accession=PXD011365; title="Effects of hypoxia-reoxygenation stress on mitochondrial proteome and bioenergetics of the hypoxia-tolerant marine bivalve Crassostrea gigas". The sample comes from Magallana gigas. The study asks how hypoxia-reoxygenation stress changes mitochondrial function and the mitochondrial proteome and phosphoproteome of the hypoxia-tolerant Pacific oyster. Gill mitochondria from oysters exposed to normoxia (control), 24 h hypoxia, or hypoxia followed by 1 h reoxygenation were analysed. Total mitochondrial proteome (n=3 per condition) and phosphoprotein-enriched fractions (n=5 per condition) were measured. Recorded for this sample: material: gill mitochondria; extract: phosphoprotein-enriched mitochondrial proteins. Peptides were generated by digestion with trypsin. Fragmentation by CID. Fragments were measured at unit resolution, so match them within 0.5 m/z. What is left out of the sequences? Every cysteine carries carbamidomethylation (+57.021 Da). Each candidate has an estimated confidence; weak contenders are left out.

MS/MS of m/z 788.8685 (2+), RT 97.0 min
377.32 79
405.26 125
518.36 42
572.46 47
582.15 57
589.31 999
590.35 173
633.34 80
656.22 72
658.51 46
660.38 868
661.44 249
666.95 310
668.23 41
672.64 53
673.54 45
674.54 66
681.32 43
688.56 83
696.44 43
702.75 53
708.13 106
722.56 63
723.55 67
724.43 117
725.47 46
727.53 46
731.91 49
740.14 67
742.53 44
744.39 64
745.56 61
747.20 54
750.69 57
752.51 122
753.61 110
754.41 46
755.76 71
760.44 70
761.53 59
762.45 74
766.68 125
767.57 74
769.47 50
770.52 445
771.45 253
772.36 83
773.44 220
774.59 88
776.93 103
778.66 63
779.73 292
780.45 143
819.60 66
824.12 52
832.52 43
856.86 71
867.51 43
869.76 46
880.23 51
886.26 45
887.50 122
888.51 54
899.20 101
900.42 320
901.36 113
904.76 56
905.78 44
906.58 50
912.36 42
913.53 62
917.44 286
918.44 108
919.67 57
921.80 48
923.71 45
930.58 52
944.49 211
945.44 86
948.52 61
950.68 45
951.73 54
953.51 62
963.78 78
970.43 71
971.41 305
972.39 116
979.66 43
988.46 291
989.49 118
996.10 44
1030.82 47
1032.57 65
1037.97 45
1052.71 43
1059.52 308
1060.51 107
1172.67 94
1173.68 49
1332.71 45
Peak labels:
b3	405.26
b4	518.36
y5	589.31
y5 isotope	590.35
b5	633.34
y6	660.38
y6 isotope	661.44
y12++	666.95
y7	773.44
y7 isotope	774.59
prec-H2O++	779.73
y8	887.50
y8 isotope	888.51
b8-NH3	900.42
b8-NH3 isotope	901.36
b8	917.44
b8 isotope	918.44
y9	944.49
y9 isotope	945.44
b9-H2O	970.43
b9-NH3	971.41
b9-NH3 isotope	972.39
b9	988.46
b9 isotope	989.49
y10	1059.52
y10 isotope	1060.51
y11	1172.67
y11 isotope	1173.68
y12	1332.71
Peptide: MLCIDGNIAPDAMR
Probability: 99%
Other contenders: none found
Mods: only the fixed ones | Precursor mass error: +1.1 ppm | Bond coverage: 8 of 13 | Protein match: Carbohydrate kinase PfkB domain-containing protein (A0A8W8N1T1) | Position in protein: 386-399 | Species: Magallana gigas | Neutral mass: 1575.722 Da | Order not fixed by the main ion series: M1-L2, P10-R14